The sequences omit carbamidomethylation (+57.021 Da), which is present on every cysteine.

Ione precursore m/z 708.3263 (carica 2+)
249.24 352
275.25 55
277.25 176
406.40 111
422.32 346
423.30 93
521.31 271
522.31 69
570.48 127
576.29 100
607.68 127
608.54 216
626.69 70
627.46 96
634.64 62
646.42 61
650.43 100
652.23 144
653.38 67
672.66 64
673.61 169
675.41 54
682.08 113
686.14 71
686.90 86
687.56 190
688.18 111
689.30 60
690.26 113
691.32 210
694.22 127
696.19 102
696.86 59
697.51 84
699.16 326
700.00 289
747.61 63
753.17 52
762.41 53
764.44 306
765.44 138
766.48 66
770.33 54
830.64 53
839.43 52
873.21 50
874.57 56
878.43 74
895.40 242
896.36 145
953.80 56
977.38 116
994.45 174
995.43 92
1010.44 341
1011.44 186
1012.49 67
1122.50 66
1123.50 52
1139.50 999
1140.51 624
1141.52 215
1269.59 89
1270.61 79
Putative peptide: YIEDMNEVFQK, 0.99
Chemical formula: C63H94N14O21S; Error: -4.1 ppm; Observed mass: 1414.638 Da; Stretches of unproven order: Y1-I2, D4-M5, E7-V8
Marked peaks: {"y9": 1139.50, "y9 isotope": 1140.51, "a2": 249.24, "y3": 422.32, "y8": 1010.44, "prec-H2O²⁺": 699.16, "y6": 764.44, "y4 or b4": 521.31, "b7 or y7": 895.40, "b9": 1141.52, "y8 isotope": 1011.44, "b2": 277.25, "b8": 994.45, "b5": 652.23, "y6 isotope": 765.44, "y9²⁺": 570.48, "b8-NH3": 977.38, "y5": 650.43, "y3 isotope": 423.30, "b8 isotope": 995.43, "b10": 1269.59, "b10 isotope": 1270.61, "b5 isotope": 653.38, "y9-NH3": 1122.50, "y2": 275.25}

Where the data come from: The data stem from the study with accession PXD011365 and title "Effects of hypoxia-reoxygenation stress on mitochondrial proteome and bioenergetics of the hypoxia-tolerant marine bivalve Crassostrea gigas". This one is from Magallana gigas. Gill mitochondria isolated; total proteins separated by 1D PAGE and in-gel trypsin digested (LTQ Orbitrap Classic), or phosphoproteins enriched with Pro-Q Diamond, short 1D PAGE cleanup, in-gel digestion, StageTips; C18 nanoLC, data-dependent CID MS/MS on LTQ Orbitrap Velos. Conditions of this sample: material: gill mitochondria; extract: phosphoprotein-enriched mitochondrial proteins. Protein cleavage by trypsin. Fragment m/z values are accurate only to about 0.5.